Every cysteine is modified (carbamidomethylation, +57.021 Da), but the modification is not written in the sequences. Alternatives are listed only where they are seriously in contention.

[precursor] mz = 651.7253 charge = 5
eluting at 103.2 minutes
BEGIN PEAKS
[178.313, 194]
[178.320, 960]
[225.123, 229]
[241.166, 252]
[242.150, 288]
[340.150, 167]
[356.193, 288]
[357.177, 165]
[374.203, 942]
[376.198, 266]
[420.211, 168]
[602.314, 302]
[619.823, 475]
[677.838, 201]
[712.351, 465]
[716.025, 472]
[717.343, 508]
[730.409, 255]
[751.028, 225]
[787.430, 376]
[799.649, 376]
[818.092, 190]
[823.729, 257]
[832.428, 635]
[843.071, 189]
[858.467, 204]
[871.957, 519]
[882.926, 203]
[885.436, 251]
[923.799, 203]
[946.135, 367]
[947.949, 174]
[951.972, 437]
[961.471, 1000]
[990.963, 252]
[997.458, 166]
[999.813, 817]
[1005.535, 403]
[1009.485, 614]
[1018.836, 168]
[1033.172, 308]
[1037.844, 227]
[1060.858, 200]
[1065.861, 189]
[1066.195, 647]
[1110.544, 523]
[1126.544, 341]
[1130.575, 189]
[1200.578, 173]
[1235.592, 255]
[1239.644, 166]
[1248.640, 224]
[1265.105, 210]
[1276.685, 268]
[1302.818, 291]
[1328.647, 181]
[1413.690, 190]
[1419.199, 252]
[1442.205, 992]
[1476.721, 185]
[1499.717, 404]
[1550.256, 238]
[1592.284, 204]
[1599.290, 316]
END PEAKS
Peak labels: 420.211 z3 +NFR; 997.458 z8; 1110.544 z9 +L; 619.823 z10^2 +K; 751.028 z19^3; 823.729 z21^3 +AF; 885.436 z23^3 +KG; 961.471 z25^3 +DL; 999.813 z26^3 +D; 242.150 b2 +QL; 357.177 b3 +D; 374.203 c3 +QLD; 602.314 c5 +DL; 730.409 c6 +K; 787.430 c7 +G; 858.467 c8 +A; 1005.535 c9 +F; 1276.685 c12 +ASL; 871.957 c16^2; 951.972 c17^2 +C; 1009.485 c18^2 +D; 716.025 c19^3 +K; 832.428 c22^3 +LHV; 946.135 c25^3 +DPE; 1033.172 c27^3 +NF; 1239.644 z10+H; 225.123 b2-NH3; 340.150 b3-NH3
Assignment: QLDDLKGAFASLSELHCDKLHVDPENFR
Estimated confidence: 0.99
Formula: C142H220N40O46S; Precursor error: +2.3 ppm; Bond coverage: 16 of 27; Protein: Hemoglobin fetal subunit beta (P02081); Protein positions: 76-103; Species: Bos taurus

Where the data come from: Species: Homo sapiens. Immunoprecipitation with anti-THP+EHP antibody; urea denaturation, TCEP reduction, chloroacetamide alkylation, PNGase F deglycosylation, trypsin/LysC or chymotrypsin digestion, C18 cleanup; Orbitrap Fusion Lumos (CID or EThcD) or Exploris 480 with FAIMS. Protease used: trypsin. Fragmentation | EThcD.